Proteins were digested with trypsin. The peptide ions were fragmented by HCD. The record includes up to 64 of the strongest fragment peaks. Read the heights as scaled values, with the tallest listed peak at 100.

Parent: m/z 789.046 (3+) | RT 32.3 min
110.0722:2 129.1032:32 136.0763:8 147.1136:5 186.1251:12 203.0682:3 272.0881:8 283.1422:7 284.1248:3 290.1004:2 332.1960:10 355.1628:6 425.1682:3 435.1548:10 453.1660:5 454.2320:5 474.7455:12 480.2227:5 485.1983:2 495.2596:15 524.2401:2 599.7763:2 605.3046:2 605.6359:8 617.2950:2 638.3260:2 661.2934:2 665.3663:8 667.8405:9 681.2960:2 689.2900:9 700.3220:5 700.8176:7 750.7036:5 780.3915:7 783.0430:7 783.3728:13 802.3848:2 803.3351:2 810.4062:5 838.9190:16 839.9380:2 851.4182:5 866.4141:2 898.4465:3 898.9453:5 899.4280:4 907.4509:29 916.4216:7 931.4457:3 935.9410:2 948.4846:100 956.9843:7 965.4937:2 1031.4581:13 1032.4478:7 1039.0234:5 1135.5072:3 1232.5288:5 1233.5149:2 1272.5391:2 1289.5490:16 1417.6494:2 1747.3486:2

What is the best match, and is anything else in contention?
  N(+0.98)SSYVHGGLDSNGKPADAVYGQK: 99%

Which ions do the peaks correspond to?
147.1136	y1
332.1960	y3
495.2596	y4
665.3663	y6
780.3915	y7
851.4182	y8
948.4846	y9
474.7455	y9++
667.8405	y13++
810.4062	y16++
838.9190	y17++
907.4509	y18++
956.9843	y19++
750.7036	y22+++
203.0682	b2
290.1004	b3
453.1660	b4
689.2900	b6
803.3351	b8
916.4216	b9
1031.4581	b10
1232.5288	b12
1289.5490	b13
1417.6494	b14
935.9410	b19++
129.1032	y1-H2O
931.4457	y9-NH3
898.4465	y18-H2O++
898.9453	y18-NH3++
272.0881	b3-H2O
435.1548	b4-H2O
1272.5391	b13-NH3
700.3220	b14-H2O++
700.8176	b14-NH3++
425.1682	a4
661.2934	a6
783.0430	precursor-H2O+++
783.3728	precursor-NH3+++
186.1251	internal GK
284.1248	internal PAD
355.1628	internal PADA
454.2320	internal PADAV
617.2950	internal PADAVY
110.0722	H immonium
136.0763	Y immonium